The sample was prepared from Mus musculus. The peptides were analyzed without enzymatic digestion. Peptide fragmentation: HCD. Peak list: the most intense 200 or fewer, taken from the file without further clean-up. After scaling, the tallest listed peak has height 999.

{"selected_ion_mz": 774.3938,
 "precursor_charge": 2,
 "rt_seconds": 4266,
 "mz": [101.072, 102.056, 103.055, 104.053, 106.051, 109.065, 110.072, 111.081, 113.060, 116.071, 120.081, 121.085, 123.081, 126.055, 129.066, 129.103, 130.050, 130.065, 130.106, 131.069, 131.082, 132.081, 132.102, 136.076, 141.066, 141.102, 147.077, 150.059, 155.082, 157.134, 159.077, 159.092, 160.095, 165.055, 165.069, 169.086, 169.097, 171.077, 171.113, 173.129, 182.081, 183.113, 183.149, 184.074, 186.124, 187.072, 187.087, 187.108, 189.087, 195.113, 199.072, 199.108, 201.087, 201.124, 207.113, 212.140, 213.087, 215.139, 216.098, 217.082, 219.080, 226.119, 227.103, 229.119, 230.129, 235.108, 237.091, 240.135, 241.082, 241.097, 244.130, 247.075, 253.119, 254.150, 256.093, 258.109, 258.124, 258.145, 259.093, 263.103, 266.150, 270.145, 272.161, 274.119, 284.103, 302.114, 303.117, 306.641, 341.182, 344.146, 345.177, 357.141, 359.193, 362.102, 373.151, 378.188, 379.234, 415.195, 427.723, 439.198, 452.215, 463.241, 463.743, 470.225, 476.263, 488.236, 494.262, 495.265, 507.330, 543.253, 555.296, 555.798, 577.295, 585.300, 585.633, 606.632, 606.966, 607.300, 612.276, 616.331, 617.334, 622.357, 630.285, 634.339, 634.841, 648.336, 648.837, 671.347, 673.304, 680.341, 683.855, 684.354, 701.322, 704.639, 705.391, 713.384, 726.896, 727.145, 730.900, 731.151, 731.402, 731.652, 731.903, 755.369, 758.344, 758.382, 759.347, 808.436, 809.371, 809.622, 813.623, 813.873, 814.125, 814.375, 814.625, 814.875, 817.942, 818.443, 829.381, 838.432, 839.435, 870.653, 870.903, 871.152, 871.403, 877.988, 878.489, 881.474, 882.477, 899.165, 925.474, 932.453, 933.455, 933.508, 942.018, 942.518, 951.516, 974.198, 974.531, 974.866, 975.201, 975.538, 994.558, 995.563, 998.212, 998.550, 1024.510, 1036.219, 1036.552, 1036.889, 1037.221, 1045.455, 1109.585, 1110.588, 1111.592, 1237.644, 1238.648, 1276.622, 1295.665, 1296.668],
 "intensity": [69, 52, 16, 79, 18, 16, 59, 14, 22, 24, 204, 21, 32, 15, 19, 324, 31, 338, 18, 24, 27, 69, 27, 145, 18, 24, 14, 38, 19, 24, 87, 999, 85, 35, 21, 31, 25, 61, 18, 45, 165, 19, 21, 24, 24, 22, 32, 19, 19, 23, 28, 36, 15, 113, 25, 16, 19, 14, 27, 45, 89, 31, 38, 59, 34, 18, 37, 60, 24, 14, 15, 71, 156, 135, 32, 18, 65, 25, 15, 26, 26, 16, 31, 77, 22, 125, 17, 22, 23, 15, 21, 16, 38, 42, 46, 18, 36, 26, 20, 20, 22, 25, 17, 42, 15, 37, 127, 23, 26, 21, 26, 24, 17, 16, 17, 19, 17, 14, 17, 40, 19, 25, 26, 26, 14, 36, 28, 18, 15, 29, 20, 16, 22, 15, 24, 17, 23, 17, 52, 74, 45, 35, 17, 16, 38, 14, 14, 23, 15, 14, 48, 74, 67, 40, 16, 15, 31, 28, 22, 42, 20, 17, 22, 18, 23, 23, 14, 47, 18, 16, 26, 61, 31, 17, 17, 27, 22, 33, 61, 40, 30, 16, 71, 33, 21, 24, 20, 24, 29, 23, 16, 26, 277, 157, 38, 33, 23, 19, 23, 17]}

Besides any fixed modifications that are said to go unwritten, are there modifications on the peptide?
Negative.

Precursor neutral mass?
A neutral mass of 1546.773 Da follows from (m/z − 1.00728) × 2.

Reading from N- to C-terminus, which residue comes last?
That is tyrosine (Y).

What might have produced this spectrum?
ASLSEKPPAIDWAY [almost certain, 99%]

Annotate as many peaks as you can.
- 182.081: y1 +Y
- 253.119: y2 +A
- 439.198: y3 +W
- 932.453: y8
- 1276.622: y11 +SEK
- 159.077: b2 +AS
- 272.161: b3 +L
- 359.193: b4 +S
- 488.236: b5 +E
- 616.331: b6 +K
- 713.384: b7 +P
- 881.474: b9 +PA
- 994.558: b10 +I
- 1109.585: b11 +D
- 555.296: b11^2
- 1295.665: b12 +W
- 648.336: b12^2
- 683.855: b13^2 +A
- 235.108: y2-H2O
- 141.066: b2-H2O
- 254.150: b3-H2O
- 341.182: b4-H2O
- 470.225: b5-H2O
- 131.082: a2
- 266.150: int PPA
- 345.177: int SEK
- 373.151: int DWA
- 379.234: int PPAI
- 415.195: int IDW
- 494.262: int PPAID
- 680.341: int PPAIDW
- 102.056: imm E
- 136.076: imm Y
- 159.092: imm W
- 160.095: imm W isotope
- 495.265: int PPAID isotope
- 555.798: b11^2 isotope
- 617.334: b6 isotope
- 648.837: b12^2 isotope
- 684.354: b13^2 isotope
- 882.477: b9 isotope
- 933.455: y8 isotope
- 995.563: b10 isotope
- 1110.588: b11 isotope
- 1111.592: b11 2nd isotope
- 1296.668: b12 isotope